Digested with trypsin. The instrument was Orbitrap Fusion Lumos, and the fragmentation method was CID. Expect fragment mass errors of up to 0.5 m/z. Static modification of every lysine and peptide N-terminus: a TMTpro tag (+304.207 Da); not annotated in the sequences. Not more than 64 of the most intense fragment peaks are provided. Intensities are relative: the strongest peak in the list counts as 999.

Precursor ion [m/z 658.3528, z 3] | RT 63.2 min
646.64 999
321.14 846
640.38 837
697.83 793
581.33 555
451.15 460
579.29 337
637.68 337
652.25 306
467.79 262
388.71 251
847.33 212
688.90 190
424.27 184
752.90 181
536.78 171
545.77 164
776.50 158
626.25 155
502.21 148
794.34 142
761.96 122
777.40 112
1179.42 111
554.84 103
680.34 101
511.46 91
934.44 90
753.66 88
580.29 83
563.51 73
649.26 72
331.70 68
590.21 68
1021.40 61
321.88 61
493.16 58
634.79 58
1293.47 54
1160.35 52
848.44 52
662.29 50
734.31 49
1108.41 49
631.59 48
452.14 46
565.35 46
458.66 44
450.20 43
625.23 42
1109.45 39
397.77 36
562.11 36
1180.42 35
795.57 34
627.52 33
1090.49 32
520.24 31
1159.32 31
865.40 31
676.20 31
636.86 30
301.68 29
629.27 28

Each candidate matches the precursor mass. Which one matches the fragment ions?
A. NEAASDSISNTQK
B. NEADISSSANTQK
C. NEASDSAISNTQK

Candidate B, NEADISSSANTQK. Count of matched b and y ions: 8 for A, 16 for B and 9 for C.

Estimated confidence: 0.99
Fragment annotation:
397.77 → y4++
424.27 → b5++ or y5-H2O++
451.15 → y1
452.14 → y1 isotope
458.66 → b6-H2O++
467.79 → b6++ or y6-H2O++
502.21 → b7-H2O++
511.46 → b7++ or y7-H2O++
545.77 → b8-H2O++
554.84 → b8++ or y8-H2O++
579.29 → y2
580.29 → y2 isotope
581.33 → b9-H2O++
590.21 → b9++
652.25 → p-H2O+++
662.29 → y3-H2O
680.34 → y3
688.90 → b11-H2O++
697.83 → b11++
734.31 → b4
752.90 → b12-H2O++
761.96 → b12++
794.34 → y4
847.33 → b5
865.40 → y5
934.44 → b6 or y6-H2O
1021.40 → b7
1090.49 → b8-H2O
1108.41 → b8
1179.42 → b9
1180.42 → b9 isotope
1293.47 → b10